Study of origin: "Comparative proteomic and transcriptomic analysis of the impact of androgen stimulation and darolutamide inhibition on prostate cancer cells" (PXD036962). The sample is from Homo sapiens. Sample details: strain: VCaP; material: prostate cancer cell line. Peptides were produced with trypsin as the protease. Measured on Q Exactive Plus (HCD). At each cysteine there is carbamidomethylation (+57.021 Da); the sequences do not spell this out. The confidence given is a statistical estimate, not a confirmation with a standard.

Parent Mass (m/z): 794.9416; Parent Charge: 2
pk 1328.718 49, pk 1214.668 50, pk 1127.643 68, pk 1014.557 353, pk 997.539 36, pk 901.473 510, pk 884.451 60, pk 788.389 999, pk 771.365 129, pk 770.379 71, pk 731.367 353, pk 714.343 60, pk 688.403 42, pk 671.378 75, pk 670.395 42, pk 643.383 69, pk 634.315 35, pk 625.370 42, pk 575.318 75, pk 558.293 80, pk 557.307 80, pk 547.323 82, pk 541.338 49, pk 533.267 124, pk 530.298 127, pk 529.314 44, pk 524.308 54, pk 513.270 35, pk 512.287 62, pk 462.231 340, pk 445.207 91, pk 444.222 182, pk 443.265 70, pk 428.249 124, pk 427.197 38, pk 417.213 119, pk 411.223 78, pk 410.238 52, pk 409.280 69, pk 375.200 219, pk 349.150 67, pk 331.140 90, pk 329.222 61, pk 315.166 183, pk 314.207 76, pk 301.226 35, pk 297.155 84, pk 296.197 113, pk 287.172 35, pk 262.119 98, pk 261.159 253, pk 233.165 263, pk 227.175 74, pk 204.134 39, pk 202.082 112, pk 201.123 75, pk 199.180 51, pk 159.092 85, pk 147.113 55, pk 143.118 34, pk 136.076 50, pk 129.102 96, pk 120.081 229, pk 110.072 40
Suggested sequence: LFNSLLLGPTASNNK [very strong, 99%]
Modified residues: none | Precursor mass error: +4.1 ppm | Matched intensity: 82% | Bond coverage: 13 of 14 | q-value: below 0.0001 | Measured neutral mass: 1587.869 Da
Annotated peaks:
147.113 y1 +K
533.267 y5
634.315 y6 +T
731.367 y7 +P
788.389 y8 +G
901.473 y9 +L
1014.557 y10 +L
261.159 b2 +LF
375.200 b3 +N
462.231 b4 +S
575.318 b5 +L
688.403 b6 +L
1127.643 b11
1214.668 b12 +S
1328.718 b13 +N
129.102 y1-H2O
714.343 y7-NH3
770.379 y8-H2O
771.365 y8-NH3
884.451 y9-NH3
444.222 b4-H2O
445.207 b4-NH3
557.307 b5-H2O
558.293 b5-NH3
670.395 b6-H2O
671.378 b6-NH3
233.165 a2
547.323 a5
199.180 internal LL-CO
201.123 internal SL
202.082 internal NS
227.175 internal LL
262.119 internal FN
296.197 internal SLL-H2O
297.155 internal NSL-H2O
314.207 internal SLL
315.166 internal NSL
331.140 internal FNS-H2O
349.150 internal FNS
428.249 internal NSLL
120.081 immonium F